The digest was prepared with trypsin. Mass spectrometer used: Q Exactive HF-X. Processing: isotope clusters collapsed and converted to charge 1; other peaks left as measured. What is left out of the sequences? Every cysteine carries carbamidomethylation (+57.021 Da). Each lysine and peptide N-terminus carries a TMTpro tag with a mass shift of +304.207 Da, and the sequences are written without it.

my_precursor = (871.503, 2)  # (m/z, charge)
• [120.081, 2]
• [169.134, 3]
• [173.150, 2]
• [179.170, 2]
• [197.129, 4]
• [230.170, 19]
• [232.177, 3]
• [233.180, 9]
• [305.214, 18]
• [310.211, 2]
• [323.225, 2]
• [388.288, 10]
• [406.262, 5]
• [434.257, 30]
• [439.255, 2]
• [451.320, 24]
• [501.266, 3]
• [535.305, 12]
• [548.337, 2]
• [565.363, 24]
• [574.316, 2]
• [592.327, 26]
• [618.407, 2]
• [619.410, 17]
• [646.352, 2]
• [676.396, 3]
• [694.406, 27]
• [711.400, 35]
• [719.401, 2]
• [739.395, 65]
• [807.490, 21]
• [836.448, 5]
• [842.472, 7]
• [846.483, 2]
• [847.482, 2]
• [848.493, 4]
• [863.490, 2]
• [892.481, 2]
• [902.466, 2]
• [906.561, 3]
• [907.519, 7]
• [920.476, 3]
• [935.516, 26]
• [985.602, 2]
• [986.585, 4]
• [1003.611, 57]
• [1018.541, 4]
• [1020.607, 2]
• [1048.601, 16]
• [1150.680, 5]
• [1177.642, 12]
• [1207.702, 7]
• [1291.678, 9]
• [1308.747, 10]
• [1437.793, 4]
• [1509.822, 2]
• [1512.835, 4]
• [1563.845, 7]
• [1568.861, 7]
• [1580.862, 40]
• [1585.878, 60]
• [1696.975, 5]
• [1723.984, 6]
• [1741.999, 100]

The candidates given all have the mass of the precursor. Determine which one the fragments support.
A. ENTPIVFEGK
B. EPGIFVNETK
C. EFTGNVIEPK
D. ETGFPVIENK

The answer is D.

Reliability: firm, 99%
Fragment matches:
| m/z | ion |
|---|---|
| 120.081 | immonium F |
| 169.134 | PV-CO internal |
| 197.129 | PV internal |
| 305.214 | cleaved tag |
| 310.211 | PVI internal |
| 406.262 | a1 |
| 434.257 | b1 |
| 439.255 | PVIE internal |
| 451.320 | y1 |
| 535.305 | b2 |
| 548.337 | y2-NH3 |
| 565.363 | y2 |
| 574.316 | b3-H2O |
| 592.327 | b3 |
| 676.396 | y3-H2O |
| 694.406 | y3 |
| 711.400 | a4 |
| 739.395 | b4 |
| 807.490 | y4 |
| 836.448 | b5 |
| 906.561 | y5 |
| 907.519 | a6 |
| 935.516 | b6 |
| 985.602 | y6-H2O |
| 986.585 | y6-NH3 |
| 1003.611 | y6 |
| 1020.607 | a7 |
| 1048.601 | b7 |
| 1150.680 | y7 |
| 1177.642 | b8 |
| 1207.702 | y8 |
| 1291.678 | b9 |
| 1308.747 | y9 |
| 1741.999 | precursor |